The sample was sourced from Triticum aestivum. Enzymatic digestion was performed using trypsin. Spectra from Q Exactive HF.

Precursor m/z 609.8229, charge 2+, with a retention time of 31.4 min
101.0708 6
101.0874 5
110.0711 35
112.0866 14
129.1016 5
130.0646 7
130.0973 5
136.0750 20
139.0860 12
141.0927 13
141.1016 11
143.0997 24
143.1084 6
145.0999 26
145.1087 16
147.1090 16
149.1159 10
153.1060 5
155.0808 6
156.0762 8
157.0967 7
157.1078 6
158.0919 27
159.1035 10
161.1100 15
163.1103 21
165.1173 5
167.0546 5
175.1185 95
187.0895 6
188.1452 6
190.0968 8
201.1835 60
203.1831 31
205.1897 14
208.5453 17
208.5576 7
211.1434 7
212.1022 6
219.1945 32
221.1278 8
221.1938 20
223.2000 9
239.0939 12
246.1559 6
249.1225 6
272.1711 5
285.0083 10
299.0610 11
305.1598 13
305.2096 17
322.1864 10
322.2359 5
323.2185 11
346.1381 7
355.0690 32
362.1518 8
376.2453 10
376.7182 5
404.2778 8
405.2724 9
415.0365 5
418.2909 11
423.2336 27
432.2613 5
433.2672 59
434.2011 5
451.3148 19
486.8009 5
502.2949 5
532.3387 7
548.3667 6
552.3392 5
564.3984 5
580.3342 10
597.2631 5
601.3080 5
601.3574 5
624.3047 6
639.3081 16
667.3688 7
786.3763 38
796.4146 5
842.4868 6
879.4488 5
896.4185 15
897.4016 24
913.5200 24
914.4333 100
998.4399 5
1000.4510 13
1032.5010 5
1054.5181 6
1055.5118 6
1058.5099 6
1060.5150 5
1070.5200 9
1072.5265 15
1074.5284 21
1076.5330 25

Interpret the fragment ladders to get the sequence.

The 2+ precursor at m/z 609.8229 corresponds to a neutral mass of 1217.631 Da.

The y series is read from the C-terminus and starts from water plus a proton (19.018):
y1 175.1185: +156.1007 = R
y2 322.1864: +147.0679 = F
y3 423.2336: +101.0472 = T
y5 639.3081: +216.0745 = a gap that may be D + T, or E + S (this step gives no order)
y6 786.3763: +147.0682 = F
Subtracting the last y ion from MH+: 432.26 = Q with the terminal +304.21

b series read N-terminus first; origin at a proton (1.007):
b1 433.2672: +432.2599 = Q with the terminal +304.21
b2 580.3342: +147.0670 = F
b3 667.3688: +87.0346 = S
b4 796.4146: +129.0458 = E
Gap from the last b ion to MH+ - H2O: 404.21 = unidentified residues

[iTRAQ8plex]-QFSETFR matches; calculated mass 1217.635 Da.

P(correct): 99%
Peak labels: y1 = 175.1185 | b1 = 433.2672 | y6 = 786.3763 | y1-NH3 = 158.0919 | y3 = 423.2336 | intact tag = 305.2096 | y5 = 639.3081 | immonium R-NH3 = 112.0866 | y2-NH3 = 305.1598 | y2 = 322.1864 | b2 = 580.3342 | a1 = 405.2724 | b3 = 667.3688 | immonium Q = 101.0708 | y1-H2O = 157.1078 | a2 = 552.3392 | precursor-NH3^2 = 601.3080 | b4 = 796.4146 | b5-H2O = 879.4488